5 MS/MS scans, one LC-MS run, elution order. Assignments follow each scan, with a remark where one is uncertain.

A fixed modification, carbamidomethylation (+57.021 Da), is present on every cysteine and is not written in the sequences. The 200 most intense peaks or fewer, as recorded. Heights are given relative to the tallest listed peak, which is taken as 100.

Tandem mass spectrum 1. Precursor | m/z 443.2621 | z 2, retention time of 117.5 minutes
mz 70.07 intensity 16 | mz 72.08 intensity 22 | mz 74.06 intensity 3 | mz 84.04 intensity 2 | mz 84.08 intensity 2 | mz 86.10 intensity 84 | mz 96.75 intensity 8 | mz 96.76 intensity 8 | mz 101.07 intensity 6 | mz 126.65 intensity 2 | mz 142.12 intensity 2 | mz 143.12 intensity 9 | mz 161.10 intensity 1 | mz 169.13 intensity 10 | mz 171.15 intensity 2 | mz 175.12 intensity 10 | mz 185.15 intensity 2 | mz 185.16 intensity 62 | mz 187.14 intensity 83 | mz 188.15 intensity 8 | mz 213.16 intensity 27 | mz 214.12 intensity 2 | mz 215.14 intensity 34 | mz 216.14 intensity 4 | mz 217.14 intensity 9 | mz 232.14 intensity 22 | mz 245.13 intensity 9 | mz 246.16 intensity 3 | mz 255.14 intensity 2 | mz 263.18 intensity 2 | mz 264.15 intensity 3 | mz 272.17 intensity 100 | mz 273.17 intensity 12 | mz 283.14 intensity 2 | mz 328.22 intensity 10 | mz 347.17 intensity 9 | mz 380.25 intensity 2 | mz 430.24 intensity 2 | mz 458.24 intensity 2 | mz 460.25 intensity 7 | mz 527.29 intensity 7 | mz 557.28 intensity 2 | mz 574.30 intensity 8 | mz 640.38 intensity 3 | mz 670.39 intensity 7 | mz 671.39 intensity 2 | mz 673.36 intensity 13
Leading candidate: VLPDSKAR, probability 0.15; TLLVADPR at M+1, probability 0.10
Fragment annotation (first sequence):
175.12: y1 +R
246.16: y2 +A
673.36: y6
213.16: b2 +VL
185.16: a2
70.07: immonium P
72.08: immonium V
84.08: immonium K-NH3
86.10: immonium L/I

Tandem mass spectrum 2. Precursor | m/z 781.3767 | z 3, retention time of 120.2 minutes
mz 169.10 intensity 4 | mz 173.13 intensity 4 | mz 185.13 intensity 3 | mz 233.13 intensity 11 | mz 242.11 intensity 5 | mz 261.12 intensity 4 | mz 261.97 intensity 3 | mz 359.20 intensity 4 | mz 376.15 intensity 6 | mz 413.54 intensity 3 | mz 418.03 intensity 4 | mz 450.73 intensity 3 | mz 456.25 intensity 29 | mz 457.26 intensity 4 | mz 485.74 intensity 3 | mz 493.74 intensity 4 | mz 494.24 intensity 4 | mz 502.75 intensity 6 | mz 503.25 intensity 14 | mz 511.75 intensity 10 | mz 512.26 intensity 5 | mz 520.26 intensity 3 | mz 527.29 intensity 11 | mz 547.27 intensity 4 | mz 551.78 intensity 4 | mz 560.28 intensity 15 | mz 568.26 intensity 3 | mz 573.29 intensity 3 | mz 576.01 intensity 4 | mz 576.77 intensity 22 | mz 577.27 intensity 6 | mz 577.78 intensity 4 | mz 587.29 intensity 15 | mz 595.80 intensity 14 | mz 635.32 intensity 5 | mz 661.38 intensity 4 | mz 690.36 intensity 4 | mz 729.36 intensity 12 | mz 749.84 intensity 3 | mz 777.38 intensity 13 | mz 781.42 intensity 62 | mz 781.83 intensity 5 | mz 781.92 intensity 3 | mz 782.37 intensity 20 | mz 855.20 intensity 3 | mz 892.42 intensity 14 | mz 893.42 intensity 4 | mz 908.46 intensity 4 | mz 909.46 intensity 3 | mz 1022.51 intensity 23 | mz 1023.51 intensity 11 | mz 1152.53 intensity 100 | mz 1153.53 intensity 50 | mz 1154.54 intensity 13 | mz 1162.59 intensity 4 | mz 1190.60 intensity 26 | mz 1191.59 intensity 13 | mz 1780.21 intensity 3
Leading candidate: no confident match

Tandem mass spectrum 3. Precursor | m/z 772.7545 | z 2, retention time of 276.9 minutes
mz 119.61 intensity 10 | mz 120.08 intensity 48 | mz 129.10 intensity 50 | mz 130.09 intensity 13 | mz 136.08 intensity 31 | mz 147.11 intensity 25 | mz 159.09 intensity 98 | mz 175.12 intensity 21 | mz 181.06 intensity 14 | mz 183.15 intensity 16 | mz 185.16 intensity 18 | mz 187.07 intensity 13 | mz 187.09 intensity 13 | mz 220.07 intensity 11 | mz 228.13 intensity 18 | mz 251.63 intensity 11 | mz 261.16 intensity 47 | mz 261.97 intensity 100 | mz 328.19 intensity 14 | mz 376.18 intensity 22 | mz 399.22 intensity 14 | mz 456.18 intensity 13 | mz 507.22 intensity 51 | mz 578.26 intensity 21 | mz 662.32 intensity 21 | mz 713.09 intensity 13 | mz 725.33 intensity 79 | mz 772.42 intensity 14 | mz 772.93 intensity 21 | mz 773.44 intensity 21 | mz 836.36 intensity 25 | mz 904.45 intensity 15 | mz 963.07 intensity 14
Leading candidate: unidentified

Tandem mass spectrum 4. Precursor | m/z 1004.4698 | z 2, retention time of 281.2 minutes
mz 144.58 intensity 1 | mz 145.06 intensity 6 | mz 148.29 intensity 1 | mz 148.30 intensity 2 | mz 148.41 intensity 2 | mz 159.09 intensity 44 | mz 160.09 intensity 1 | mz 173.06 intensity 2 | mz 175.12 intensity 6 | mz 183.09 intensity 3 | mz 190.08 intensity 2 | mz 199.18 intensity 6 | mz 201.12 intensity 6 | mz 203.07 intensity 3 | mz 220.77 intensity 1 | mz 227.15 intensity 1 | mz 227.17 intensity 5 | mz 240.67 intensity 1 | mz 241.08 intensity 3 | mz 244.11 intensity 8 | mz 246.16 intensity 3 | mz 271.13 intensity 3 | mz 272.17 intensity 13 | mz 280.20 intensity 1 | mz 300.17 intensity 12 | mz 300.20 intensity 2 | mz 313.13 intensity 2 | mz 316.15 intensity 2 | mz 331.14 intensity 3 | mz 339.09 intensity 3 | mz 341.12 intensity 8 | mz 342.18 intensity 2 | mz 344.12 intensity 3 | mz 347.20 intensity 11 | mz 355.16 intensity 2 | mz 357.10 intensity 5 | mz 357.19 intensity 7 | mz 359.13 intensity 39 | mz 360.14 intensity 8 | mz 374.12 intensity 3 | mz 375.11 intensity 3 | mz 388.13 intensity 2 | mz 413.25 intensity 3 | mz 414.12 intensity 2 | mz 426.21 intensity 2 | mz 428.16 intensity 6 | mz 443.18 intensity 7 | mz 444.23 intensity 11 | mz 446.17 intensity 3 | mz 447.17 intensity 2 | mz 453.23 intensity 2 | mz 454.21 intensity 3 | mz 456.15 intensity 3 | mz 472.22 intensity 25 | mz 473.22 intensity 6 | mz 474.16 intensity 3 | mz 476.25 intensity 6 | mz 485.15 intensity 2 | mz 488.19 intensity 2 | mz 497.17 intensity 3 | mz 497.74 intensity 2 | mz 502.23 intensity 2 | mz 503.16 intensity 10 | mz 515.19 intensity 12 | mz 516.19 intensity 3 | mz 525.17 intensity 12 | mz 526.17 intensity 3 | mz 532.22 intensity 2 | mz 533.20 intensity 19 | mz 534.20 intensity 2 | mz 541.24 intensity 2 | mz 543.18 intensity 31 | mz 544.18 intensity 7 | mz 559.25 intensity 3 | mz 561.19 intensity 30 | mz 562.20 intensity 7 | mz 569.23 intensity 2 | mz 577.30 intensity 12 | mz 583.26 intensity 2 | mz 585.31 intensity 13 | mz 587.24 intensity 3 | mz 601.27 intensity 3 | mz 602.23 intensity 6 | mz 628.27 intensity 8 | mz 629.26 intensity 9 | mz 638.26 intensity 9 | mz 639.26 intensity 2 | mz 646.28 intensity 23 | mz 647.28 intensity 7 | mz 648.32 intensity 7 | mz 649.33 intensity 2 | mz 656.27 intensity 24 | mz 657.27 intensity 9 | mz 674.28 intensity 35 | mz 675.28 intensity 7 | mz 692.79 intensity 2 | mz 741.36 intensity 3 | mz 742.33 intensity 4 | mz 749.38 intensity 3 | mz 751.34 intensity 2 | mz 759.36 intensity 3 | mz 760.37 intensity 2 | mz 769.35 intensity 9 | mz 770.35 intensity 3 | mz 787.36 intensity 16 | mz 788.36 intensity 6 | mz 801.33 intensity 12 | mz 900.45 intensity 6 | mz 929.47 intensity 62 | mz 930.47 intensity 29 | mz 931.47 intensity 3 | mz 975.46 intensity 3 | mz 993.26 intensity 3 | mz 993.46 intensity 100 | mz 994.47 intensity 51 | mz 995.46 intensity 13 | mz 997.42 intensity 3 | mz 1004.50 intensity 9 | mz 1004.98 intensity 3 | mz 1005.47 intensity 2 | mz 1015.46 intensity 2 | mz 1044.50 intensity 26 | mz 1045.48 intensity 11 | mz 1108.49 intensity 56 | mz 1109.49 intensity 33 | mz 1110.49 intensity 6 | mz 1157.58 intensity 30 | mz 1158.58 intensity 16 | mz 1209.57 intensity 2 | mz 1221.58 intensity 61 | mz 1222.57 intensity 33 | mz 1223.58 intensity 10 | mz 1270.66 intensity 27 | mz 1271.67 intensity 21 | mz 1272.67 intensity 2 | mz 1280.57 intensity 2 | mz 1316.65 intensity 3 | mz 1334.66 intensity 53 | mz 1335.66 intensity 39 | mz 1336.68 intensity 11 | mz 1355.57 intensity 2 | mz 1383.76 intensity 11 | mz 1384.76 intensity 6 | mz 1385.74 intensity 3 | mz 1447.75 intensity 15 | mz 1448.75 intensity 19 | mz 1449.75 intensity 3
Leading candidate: not identified

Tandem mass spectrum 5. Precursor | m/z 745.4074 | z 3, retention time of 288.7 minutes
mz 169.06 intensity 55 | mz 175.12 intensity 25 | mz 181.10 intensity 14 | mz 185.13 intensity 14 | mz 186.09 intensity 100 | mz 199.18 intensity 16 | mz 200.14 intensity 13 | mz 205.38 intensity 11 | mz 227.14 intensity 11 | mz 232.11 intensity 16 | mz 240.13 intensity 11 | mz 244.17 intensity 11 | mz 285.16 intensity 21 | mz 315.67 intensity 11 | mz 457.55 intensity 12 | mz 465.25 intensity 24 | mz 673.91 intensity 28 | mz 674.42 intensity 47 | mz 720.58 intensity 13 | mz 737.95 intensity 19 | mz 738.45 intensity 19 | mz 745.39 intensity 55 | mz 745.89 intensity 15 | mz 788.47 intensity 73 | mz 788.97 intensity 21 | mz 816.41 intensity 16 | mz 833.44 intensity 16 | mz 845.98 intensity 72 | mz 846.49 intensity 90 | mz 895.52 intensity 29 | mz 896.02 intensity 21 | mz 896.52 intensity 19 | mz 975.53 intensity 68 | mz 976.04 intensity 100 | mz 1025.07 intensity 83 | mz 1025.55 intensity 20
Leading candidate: none found

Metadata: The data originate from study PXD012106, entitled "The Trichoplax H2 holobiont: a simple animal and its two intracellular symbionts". The sample material stems from Trichoplax sp. H2. Recorded for this sample: material: whole animals. The protease here was trypsin. The measurements used Q Exactive as the mass spectrometer and HCD for fragmentation.